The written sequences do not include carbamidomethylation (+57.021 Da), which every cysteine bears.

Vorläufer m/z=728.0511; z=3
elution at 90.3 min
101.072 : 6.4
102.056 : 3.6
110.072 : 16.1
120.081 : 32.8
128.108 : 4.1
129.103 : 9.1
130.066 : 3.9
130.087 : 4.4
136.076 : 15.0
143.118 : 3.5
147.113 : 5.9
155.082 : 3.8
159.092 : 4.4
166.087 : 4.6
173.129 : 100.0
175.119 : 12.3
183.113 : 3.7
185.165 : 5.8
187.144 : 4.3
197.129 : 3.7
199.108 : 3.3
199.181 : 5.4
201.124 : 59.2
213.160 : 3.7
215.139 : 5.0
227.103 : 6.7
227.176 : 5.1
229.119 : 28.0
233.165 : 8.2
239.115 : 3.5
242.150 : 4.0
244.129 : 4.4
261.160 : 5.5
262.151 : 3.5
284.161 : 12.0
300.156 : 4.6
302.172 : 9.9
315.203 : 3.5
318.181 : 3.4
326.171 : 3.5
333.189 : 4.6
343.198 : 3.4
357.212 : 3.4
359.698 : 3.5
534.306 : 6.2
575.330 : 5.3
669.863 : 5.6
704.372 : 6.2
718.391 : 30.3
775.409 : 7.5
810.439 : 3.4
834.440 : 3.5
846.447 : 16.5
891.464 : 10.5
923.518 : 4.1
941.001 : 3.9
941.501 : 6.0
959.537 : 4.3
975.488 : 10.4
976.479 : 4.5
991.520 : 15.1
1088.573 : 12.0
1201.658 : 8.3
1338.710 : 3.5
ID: SITVNDLTHLLEAAEK[GG]ASR, 90%
PTMs: a diglycine remnant of ubiquitin on K16
Elemental formula: C92H156N28O33
Calculated mass: 2181.1390 Da
Backbone bonds with an ion: 15 of 18
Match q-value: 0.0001
Protein match: Sterile alpha motif domain-containing protein 9-like (SAMD9L, Q8IVG5)
Order not shown by the fragments: S1-I2, D6-T8
Interpreted peaks: 102.06 (immonium E) | 110.07 (immonium H) | 173.13 (a2) | 175.12 (y1) | 183.11 (b2-H2O) | 187.14 (internal-IT-CO) | 197.13 (internal-IT-H2O) | 199.18 (internal-LL-CO) | 201.12 (b2) | 215.14 (internal-IT) | 227.18 (internal-LL) | 229.12 (internal-DL) | 239.12 (internal-TH) | 262.15 (y2) | 284.16 (b3-H2O) | 302.17 (b3) | 333.19 (y3) | 575.33 (y4) | 669.86 (y11++) | 704.37 (y5) | 775.41 (y6) | 834.44 (y14++) | 846.45 (y7) | 891.46 (y15++) | 941.00 (y16++) | 941.50 (y16++ iso1) | 975.49 (y8) | 991.52 (y17++) | 1088.57 (y9) | 1201.66 (y10) | 1338.71 (y11)

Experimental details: organism=Homo sapiens. Sample details: strain: U2OS; material: cells; treatment: MG132 (proteasome inhibitor); dose: 10 µM; time: 4 h; medium: DMEM with 10% fetal bovine serum; extract: diGly (K-ε-GG) antibody enrichment; fraction: pool P1. The proteins were cleaved with trypsin. The instrument in this experiment was Q Exactive; ions were fragmented by HCD.